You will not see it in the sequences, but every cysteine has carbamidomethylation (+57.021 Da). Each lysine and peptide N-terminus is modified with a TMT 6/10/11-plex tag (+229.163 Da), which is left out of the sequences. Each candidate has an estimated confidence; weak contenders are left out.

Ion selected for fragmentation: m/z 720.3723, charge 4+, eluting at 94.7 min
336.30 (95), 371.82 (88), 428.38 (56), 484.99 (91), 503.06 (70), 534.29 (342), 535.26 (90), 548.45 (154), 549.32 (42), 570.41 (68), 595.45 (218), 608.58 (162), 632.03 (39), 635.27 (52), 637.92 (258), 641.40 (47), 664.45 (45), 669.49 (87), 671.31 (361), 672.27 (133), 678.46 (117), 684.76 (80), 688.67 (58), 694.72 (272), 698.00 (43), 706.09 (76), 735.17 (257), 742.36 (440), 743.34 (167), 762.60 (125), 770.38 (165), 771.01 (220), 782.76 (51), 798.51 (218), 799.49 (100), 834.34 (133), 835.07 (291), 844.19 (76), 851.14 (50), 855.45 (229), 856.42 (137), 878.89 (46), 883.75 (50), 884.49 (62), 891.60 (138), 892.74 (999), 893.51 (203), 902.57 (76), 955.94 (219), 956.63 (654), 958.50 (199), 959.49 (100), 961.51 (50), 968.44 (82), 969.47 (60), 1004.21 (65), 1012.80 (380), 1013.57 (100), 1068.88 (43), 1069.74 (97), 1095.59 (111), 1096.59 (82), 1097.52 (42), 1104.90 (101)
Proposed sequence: VLQVECHPYLAQNELIAHCQAR 0.99
Theoretical neutral mass: 2877.4581 Da
Share of listed intensity explained: 64%
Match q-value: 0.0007
Protein: Aldo-keto reductase family 1 member A1 (AKR1A1, P14550)
Species: Homo sapiens
Measured neutral mass: 2877.460 Da
Peptide ends: one end was not made by the enzyme
Marked peaks: [(534.29, "y4"), (671.31, "y5"), (336.30, "y5^2"), (742.36, "y6"), (371.82, "y6^2"), (855.45, "y7"), (428.38, "y7^2"), (968.44, "y8"), (484.99, "y8^2"), (706.09, "y12^2"), (762.60, "y13^2"), (844.19, "y14^2"), (892.74, "y15^2"), (570.41, "b3"), (669.49, "b4"), (798.51, "b5"), (958.50, "b6"), (1095.59, "b7"), (548.45, "b7^2"), (678.46, "b9^2"), (735.17, "b10^2"), (834.34, "b12^2"), (891.60, "b13^2"), (955.94, "b14^2"), (1012.80, "b15^2"), (1104.90, "b17^2"), (770.38, "b11^2 or y19^3"), (535.26, "y4 13C"), (672.27, "y5 13C"), (743.34, "y6 13C"), (799.49, "b5 13C"), (856.42, "y7 13C"), (959.49, "b6 13C"), (969.47, "y8 13C"), (1096.59, "b7 13C")]

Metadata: The sample comes from Homo sapiens. The sample: run type: fraction series; strain: Jurkat; material: cells; health: T-cell acute lymphoblastic leukemia cell line; time: 4 hours; tmt channels: vehicle (DMSO) x3, ALV1 1 µM, ALV2 1 µM; fraction: 5. The proteins had been digested by trypsin. Fragmentation was carried out by CID, with Orbitrap Fusion Lumos as the instrument. The fragment scans are low resolution (about ±0.5 m/z).